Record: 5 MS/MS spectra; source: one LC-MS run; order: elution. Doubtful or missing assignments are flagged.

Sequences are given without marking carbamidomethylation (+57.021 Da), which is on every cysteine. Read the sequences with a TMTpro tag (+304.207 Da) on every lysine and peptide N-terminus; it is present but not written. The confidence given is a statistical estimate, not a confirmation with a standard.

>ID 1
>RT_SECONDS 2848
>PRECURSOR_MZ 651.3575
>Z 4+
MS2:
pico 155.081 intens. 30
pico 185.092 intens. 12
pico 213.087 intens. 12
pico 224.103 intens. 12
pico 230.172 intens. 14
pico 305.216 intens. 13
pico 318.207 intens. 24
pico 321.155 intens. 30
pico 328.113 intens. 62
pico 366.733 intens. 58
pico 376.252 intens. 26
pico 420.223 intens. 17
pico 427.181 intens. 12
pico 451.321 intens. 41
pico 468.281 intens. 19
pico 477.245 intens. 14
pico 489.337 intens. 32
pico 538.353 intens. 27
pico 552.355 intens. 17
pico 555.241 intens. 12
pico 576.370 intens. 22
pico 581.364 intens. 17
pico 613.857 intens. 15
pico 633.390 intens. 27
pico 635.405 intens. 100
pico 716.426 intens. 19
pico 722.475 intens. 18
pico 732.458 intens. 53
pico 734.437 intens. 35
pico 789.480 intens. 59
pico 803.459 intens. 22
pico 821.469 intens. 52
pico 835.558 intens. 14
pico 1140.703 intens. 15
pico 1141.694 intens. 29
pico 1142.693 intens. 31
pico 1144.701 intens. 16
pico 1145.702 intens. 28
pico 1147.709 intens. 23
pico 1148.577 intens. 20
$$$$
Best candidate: ALSGTSPDDVQPGPSVGPPSK via the M+1 peak, probability 99%
Formula: C101[13C]14H187N25[15N]4O38
Bonds covered: 13 of 20
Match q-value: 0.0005
Species: Homo sapiens
What each peak is: y1 at 451.32, y2 at 538.35, y3 at 635.41, y3²⁺ at 318.21, y4 at 732.46, y4²⁺ at 366.73, y5 at 789.48, y10²⁺ at 613.86, b1 at 376.25, b2 at 489.34, b3 at 576.37, b4 at 633.39, b5 at 734.44, b6 at 821.47, b9 at 1148.58, b5-H2O at 716.43, b6-H2O at 803.46, internal-PG at 155.08, internal-SP at 185.09, internal-PD at 213.09, internal-PDD at 328.11, internal-PDDV at 427.18, internal-PDDVQ at 555.24, cleaved tag at 305.22

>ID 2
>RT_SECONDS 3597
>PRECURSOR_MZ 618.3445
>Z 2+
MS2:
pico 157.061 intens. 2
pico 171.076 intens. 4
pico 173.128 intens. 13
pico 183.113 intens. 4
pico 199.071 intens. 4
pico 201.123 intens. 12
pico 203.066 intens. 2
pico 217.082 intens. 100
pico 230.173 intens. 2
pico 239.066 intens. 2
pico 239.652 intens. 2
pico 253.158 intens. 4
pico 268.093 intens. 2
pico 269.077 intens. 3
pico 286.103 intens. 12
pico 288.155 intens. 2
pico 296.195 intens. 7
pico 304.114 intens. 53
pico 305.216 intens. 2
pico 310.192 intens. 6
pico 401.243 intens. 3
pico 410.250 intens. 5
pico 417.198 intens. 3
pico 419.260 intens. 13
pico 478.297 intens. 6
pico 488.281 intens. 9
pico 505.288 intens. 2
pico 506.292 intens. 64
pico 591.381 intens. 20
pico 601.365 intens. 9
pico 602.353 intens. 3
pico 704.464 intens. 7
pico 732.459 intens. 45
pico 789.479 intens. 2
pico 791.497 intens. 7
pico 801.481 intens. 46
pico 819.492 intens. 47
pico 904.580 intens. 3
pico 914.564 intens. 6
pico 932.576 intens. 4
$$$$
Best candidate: NSLLSLSDT[Dehydrated], probability 55% / NSLLSLSD[Dehydrated]T, probability 25% / NSLLSLS[Dehydrated]DT, probability 5%
Species: Homo sapiens
What each peak is (first sequence): y2 at 217.08, y3 at 304.11, y4 at 417.20, b1 at 419.26, b2 at 506.29, b4 at 732.46, b5 at 819.49, b6 at 932.58, y2-H2O at 199.07, y3-H2O at 286.10, b2-H2O at 488.28, b3-H2O at 601.37, b3-NH3 at 602.35, b5-H2O at 801.48, b6-H2O at 914.56, a2 at 478.30, a3 at 591.38, a4 at 704.46, a5 at 791.50, a6 at 904.58, internal-SL-CO at 173.13, internal-SL-H2O at 183.11, internal-SL at 201.12, internal-SD at 203.07, internal-SLS at 288.16, internal-SLLS at 401.24, cleaved tag at 305.22

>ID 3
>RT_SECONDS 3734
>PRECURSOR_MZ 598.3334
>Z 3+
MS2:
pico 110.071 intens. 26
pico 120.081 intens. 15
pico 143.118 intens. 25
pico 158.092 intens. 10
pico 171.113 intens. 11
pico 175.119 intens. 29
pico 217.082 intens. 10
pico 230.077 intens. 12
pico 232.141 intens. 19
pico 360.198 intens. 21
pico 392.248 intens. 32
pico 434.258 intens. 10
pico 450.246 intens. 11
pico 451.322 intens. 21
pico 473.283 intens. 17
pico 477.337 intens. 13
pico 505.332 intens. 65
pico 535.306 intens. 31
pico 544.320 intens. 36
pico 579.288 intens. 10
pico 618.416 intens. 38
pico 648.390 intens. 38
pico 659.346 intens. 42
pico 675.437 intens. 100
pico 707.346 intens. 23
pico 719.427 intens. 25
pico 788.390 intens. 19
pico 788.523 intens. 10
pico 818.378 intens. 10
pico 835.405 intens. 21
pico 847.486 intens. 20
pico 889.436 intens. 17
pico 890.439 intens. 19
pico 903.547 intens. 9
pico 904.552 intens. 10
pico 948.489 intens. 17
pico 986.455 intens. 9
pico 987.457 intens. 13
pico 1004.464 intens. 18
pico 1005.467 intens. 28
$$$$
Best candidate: SLLGIDTEDAIQGR via the M+1 peak, probability 99%
Formula: C70[13C]7H131N19[15N]2O27
Bonds covered: 13 of 13
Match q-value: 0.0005
Species: Homo sapiens
What each peak is: y1 at 175.12, y2 at 232.14, y3 at 360.20, y4 at 473.28, y5 at 544.32, y6 at 659.35, y7 at 788.39, y8 at 889.44, y9 at 1004.46, b1 at 392.25, b2 at 505.33, b3 at 618.42, b4 at 675.44, b5 at 788.52, b6 at 903.55, y1-NH3 at 158.09, y9-H2O at 986.46, a2 at 477.34, internal-LG-CO at 143.12, internal-LG at 171.11, internal-DT at 217.08, y8 iso1 at 890.44, b6 iso1 at 904.55, y9-H2O iso1 at 987.46, y9 iso1 at 1005.47

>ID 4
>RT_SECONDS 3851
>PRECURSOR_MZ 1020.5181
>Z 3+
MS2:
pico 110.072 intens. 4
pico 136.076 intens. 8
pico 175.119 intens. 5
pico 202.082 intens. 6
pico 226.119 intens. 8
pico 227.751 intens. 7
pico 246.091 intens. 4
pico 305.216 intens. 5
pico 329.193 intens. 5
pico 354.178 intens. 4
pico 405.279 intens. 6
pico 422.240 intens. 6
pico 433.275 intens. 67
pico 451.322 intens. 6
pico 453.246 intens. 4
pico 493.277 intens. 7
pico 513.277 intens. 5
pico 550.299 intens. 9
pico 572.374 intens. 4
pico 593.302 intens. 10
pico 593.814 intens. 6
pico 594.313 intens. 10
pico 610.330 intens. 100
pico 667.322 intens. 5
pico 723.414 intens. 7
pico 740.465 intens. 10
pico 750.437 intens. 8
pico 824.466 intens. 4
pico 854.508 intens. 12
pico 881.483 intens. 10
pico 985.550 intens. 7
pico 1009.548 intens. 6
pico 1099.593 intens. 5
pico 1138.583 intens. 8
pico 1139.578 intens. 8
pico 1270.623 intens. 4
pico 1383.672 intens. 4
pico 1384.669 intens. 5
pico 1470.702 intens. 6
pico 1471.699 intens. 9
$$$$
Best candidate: QPPLNMNSSTTLSNMEQGTLPPSGPR via the M+1 peak, probability 98%
Formula: C122[13C]7H213N35[15N]2O44S2
Bonds covered: 16 of 25
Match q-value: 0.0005
Species: Homo sapiens
What each peak is: y1 at 175.12, y3 at 329.19, y5 at 513.28, y6 at 610.33, y7 at 723.41, y8 at 824.47, y9 at 881.48, y10 at 1009.55, y11 at 1138.58, y13 at 1383.67, y14 at 1470.70, b1 at 433.28, b4 at 740.47, b5 at 854.51, b6 at 985.55, b7 at 1099.59, y6-NH3 at 593.30, a1 at 405.28, internal-NS at 202.08, internal-NM at 246.09, internal-PPLN at 422.24, internal-PPLNMN at 667.32, cleaved tag at 305.22, y11 iso1 at 1139.58, y13 iso1 at 1384.67, y14 iso1 at 1471.70

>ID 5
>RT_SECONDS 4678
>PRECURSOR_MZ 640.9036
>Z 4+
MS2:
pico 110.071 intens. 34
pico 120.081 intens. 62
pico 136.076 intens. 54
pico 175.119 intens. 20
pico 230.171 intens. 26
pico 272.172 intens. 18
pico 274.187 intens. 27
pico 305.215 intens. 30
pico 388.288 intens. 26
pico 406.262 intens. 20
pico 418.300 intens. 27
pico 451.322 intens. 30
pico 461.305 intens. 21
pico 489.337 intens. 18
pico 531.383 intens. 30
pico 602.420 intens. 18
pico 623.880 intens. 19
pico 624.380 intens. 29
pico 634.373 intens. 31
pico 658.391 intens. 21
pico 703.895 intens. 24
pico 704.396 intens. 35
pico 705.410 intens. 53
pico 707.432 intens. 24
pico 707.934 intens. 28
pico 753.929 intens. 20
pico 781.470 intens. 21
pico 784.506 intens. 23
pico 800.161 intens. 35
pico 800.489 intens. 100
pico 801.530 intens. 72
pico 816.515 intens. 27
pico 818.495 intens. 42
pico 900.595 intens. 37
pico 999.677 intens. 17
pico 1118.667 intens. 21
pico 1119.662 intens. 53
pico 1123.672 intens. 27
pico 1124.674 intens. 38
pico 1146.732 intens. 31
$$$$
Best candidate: TVEALYKFVVPKPR via the M+1 peak, probability 99%
Formula: C103[13C]21H202N22[15N]6O28
Bonds covered: 9 of 13
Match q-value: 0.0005
Species: Homo sapiens
What each peak is: y1 at 175.12, y2 at 272.17, y4 at 801.53, y5 at 900.60, y7 at 1146.73, b1 at 406.26, b3 at 634.37, b4 at 705.41, b5 at 818.50, b7²⁺ at 707.43, y4-NH3 at 784.51, b5-H2O at 800.49, immonium F at 120.08, immonium Y at 136.08, cleaved tag at 305.22, b7²⁺ iso1 at 707.93

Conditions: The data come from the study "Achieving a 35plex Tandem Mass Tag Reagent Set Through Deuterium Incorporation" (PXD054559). Organism: Homo sapiens. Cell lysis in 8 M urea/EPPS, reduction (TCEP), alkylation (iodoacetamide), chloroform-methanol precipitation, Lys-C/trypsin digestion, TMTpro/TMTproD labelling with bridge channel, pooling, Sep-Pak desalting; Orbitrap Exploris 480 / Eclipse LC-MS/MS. Sample conditions: material: cells. For digestion, trypsin was used. Fragmentation | HCD.